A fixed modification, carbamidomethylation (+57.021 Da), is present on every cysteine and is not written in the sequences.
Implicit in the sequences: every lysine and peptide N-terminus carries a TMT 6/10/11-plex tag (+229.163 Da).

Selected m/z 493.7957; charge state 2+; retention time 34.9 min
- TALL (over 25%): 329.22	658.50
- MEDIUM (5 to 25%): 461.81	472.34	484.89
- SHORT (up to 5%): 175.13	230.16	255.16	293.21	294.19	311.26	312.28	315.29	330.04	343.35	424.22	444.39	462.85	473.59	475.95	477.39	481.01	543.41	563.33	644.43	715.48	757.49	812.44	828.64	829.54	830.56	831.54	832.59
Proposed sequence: LTVDGPR - 90%; else ITVDGPR - 10%
Molecular formula: C40[13C]4H76N11[15N]O13 | Calculated monoisotopic mass: 985.5759 Da | Neutral mass: 985.577 Da
Matched peaks under the best match: {"y1+": 175.13, "y3-NH3+": 312.28, "y3+": 329.22, "b1+": 343.35, "precursor-H2O++": 484.89, "y6+": 644.43, "b4+": 658.50, "b5+": 715.48}

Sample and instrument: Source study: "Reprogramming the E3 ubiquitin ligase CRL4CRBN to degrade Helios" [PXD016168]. The sample derives from Homo sapiens. Sample conditions: run type: fraction series; strain: Jurkat; material: cells; health: T-cell acute lymphoblastic leukemia cell line; time: 4 hours; tmt channels: vehicle (DMSO) x3, ALV1 1 µM, ALV2 1 µM; fraction: 18. Digestion was done with trypsin. Run on Orbitrap Fusion Lumos, fragmented with CID. The fragment scans are low resolution (about ±0.5 m/z).